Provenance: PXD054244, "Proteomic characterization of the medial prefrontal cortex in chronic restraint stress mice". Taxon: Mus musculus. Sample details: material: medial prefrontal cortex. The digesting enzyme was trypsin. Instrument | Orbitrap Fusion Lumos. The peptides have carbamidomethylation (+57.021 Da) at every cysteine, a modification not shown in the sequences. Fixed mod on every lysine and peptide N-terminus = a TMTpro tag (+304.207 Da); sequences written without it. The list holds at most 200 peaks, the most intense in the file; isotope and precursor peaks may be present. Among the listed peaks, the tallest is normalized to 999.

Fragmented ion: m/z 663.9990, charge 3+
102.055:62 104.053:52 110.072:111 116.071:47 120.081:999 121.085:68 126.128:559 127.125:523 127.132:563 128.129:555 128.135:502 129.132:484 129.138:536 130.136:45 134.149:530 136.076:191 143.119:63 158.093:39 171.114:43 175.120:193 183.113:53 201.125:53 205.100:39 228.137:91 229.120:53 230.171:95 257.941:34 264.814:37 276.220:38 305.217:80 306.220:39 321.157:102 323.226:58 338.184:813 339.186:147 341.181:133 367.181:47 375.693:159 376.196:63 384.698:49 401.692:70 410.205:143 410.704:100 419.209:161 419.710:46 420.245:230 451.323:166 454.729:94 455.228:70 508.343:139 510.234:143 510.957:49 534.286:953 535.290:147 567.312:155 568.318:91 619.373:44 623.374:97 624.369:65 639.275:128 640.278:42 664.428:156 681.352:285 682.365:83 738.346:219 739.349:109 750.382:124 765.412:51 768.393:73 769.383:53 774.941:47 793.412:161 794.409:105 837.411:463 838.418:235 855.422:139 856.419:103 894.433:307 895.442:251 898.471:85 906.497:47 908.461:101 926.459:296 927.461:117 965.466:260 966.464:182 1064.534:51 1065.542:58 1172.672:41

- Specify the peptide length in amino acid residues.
  16 residues long.

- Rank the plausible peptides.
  {"DNFSSAVAGVVEGDYR": "90%"}

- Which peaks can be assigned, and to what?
  imm. E = 102.055, imm. F = 120.081, imm. F isotope = 121.085, reporter ion = 126.128, reporter ion = 127.125, reporter ion = 127.132, reporter ion = 128.129, reporter ion = 128.135, reporter ion = 129.132, reporter ion = 129.138, reporter ion = 130.136, reporter ion = 134.149, imm. Y = 136.076, internal-AV-CO = 143.119, y1-NH3 = 158.093, internal-AV = 171.114, y1 = 175.120, internal-VE-CO = 201.125, internal-VAG = 228.137, internal-VE = 229.120, tag ion = 305.217, tag ion isotope = 306.220, y2-NH3 = 321.157, y2 = 338.184, y2 isotope = 339.186, y7-H2O 2+ = 410.205, y7-H2O 2+ isotope = 410.704, y7 2+ = 419.209, y7 2+ isotope = 419.710, b1 = 420.245, y4 = 510.234, b2 = 534.286, b2 isotope = 535.290, y5 = 639.275, y5 isotope = 640.278, b3 = 681.352, y6 = 738.346, y6 isotope = 739.349, b4-H2O = 750.382, b4 = 768.393, y7 = 837.411, y7 isotope = 838.418, b5 = 855.422, b5 isotope = 856.419, y8 = 894.433, y8 isotope = 895.442, b6 = 926.459, b6 isotope = 927.461, y9 = 965.466, y9 isotope = 966.464, y10 = 1064.534, y10 isotope = 1065.542

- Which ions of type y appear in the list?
  y1, y2, y4, y5, y6, y7, y8, y9 and y10.

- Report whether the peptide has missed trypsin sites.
  No.

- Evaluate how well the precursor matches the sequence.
  Theory gives m/z 663.9994; the error is then -0.6 ppm.